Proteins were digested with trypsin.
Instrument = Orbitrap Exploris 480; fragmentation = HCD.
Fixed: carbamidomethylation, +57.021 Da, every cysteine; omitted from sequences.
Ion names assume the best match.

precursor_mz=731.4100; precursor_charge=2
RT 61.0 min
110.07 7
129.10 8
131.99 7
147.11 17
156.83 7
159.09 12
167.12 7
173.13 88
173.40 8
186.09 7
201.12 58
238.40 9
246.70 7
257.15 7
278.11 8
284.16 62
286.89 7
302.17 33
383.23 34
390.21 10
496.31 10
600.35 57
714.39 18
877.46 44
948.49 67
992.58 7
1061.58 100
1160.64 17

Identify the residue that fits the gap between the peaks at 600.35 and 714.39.
The step is 114.04; asparagine (N) has residue mass 114.04 and matches it.

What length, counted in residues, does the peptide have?
Number of residues: 13.

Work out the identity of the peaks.
129.10 is y1-H2O | 147.11 is y1 | 159.09 is Imm-W | 173.13 is a2 | 201.12 is b2 | 278.11 is internal YN | 284.16 is b3-H2O | 302.17 is b3 | 383.23 is b4-H2O | 390.21 is y3 | 496.31 is b5-H2O | 600.35 is y5 | 714.39 is y6 | 877.46 is y7 | 948.49 is y8 | 1061.58 is y9 | 1160.64 is y10

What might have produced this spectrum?
1. SLTVLAYNPLGWK (99%)

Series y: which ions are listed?
y1, y3, y5, y6, y7, y8, y9 and y10.